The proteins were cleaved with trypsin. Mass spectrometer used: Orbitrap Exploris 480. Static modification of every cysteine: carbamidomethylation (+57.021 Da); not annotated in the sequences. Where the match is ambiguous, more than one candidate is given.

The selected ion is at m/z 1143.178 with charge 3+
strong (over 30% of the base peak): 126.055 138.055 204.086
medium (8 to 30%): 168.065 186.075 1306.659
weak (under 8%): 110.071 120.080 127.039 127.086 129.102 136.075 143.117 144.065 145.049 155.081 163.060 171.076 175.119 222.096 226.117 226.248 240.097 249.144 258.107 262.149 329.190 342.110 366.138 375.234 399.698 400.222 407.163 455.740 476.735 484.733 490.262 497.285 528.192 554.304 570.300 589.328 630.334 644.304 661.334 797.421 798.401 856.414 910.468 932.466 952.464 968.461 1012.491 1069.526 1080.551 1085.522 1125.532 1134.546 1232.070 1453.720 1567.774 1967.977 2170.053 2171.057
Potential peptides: no reliable match